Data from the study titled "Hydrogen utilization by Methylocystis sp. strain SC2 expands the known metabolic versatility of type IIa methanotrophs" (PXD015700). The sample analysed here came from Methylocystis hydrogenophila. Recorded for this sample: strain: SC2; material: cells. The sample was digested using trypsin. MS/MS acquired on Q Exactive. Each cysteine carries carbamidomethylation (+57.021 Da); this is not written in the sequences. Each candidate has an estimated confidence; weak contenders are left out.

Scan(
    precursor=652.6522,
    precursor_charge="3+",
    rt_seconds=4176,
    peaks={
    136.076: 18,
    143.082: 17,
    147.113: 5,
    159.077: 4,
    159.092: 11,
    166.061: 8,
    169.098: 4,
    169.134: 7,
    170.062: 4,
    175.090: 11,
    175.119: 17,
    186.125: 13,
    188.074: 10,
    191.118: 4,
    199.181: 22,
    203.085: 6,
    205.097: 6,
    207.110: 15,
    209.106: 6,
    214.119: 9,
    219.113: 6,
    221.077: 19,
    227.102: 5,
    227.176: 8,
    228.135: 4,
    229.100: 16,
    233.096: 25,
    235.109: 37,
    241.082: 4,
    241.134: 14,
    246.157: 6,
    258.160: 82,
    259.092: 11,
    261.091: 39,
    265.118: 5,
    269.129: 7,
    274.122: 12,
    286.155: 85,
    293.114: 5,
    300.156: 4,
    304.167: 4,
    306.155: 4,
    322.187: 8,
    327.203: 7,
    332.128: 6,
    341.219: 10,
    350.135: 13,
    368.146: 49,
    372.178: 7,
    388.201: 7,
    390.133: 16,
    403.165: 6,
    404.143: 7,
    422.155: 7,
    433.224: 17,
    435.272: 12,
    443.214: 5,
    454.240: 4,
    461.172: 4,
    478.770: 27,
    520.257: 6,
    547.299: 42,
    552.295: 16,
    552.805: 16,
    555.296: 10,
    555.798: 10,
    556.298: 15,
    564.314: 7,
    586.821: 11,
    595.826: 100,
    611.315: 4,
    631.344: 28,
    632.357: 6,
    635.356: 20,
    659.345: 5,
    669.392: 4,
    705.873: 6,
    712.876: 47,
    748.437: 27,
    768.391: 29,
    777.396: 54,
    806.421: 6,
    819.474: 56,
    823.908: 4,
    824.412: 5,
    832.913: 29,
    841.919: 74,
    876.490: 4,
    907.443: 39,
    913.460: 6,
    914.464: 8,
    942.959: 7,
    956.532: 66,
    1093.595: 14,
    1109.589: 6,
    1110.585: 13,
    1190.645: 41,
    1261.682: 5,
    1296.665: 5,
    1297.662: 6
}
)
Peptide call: no peptide assigned
Neutral mass: 1954.935 Da